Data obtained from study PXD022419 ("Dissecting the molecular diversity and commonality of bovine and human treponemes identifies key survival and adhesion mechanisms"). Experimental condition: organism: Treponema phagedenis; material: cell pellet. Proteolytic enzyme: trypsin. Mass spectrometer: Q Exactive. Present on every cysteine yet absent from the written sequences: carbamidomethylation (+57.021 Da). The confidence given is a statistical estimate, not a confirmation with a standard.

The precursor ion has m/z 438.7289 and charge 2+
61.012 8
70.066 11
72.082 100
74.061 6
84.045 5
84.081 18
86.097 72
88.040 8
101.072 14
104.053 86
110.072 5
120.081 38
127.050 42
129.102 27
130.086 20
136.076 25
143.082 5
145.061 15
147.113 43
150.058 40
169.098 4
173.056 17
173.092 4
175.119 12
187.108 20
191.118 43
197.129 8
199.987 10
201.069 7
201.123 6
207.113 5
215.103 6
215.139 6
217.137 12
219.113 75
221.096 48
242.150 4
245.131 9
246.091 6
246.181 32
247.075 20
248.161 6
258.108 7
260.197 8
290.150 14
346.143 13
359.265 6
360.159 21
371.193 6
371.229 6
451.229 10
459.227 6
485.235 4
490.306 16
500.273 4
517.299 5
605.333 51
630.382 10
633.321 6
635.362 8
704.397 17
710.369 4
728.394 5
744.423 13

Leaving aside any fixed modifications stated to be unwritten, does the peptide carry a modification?
No modifications to list.

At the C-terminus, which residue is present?
That is lysine (K).

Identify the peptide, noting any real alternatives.
GDVDMIVK
Reliability: 99%
Other possibilities: none found

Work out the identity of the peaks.
147.113: y1
246.181: y2
359.265: y3
490.306: y4
605.333: y5
704.397: y6
173.056: b2
129.102: y1-H2O
130.086: y1-NH3
145.061: a2
346.143: internal VDM
360.159: internal DMI
459.227: internal VDMI
72.082: imm V
84.081: imm K-NH3
86.097: imm L/I
88.040: imm D
104.053: imm M

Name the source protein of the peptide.
N-acetyltransferase domain-containing protein (FUT82_12740, A0A0B7GXI5, Treponema phagedenis), residues 239 to 246.

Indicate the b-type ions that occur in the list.
b2.

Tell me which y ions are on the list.
y1, y2, y3, y4, y5 and y6.